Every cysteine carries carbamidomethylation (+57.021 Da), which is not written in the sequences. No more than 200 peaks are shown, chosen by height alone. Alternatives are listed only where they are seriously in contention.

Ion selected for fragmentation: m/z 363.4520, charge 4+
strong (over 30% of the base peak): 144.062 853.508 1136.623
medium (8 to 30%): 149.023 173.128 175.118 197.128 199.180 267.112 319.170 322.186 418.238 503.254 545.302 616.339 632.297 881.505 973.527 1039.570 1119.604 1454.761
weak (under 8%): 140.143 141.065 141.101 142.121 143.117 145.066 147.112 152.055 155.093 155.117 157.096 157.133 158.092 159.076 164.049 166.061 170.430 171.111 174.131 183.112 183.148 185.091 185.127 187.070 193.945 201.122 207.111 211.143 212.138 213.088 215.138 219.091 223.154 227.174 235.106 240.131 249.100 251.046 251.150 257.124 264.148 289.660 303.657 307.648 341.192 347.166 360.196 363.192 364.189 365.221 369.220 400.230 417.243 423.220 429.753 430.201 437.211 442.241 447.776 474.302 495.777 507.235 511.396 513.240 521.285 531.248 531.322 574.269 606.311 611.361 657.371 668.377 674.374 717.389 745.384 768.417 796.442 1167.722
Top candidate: GGSLPSRHQIVGSR - confident, 99%
Calculated mass: 1449.7801 Da | Explained intensity: 30% | Bonds covered: 8 of 13 | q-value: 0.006 | Protein match: Basement membrane-specific heparan sulfate proteoglycan core protein (HSPG2, P98160) | Neutral mass: 1449.779 Da | Residues the ladder does not order: G1-S3, S6-R7, H8-Q9, G12-S13
Peak assignments: 175.118 (y1 +R), 319.170 (y3 +GS), 418.238 (y4 +V), 531.322 (y5 +I), 796.442 (y7 +HQ), 1039.570 (y9 +SR), 1136.623 (y10 +P), 417.243 (y11+++ +L), 158.092 (y1-NH3), 400.230 (y4-H2O), 1119.604 (y10-NH3), 341.192 (PSR internal), 606.311 (PSRHQ internal)

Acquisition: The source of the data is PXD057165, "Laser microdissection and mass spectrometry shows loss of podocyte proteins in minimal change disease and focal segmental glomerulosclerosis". Species sampled: Homo sapiens. The sample: material: kidney glomeruli (laser-microdissected, FFPE biopsy); clinical group: control (time zero kidney transplant). Enzyme: trypsin. Spectrometer: Q Exactive.